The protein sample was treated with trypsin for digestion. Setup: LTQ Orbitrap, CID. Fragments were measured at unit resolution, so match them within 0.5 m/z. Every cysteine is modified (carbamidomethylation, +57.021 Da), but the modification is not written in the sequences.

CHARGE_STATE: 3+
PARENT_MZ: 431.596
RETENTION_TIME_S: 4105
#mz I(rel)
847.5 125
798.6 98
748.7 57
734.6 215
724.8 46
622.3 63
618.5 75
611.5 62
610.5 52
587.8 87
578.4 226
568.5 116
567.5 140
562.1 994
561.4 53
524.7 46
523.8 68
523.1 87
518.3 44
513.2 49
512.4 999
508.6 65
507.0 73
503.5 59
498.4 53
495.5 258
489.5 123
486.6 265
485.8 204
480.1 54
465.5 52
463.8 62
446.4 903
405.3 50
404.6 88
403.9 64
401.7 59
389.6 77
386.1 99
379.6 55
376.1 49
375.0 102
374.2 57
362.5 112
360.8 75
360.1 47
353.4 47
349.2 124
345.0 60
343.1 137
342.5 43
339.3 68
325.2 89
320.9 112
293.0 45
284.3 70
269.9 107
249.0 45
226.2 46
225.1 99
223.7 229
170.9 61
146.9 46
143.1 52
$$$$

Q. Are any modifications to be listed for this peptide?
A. No, none.

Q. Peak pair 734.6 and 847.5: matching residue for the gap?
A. Delta = 112.9; match: leucine or isoleucine (L/I) (residue mass 113.1).

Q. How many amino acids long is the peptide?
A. Residues: 13.

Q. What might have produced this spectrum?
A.
* AVVPKPAALPSSR (prob. 0.99)

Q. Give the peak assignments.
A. 223.7 is y4++, 349.2 is y3+, 446.4 is y4+, 495.5 is b5+, 512.4 is y10++, 562.1 is y11++, 611.5 is y12++, 734.6 is b8+, 798.6 is y8+, 847.5 is b9+

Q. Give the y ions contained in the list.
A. y3, y4, y8, y10, y11 and y12.

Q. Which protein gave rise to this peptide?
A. NADH dehydrogenase [ubiquinone] iron-sulfur protein 7, mitochondrial (NDUFS7, P42026), residues 50 to 62.

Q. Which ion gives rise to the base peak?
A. That peak, m/z 512.4, is y10++: the last 10 residues (PKPAALPSSR), charge 2+.

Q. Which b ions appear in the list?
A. b5, b8 and b9.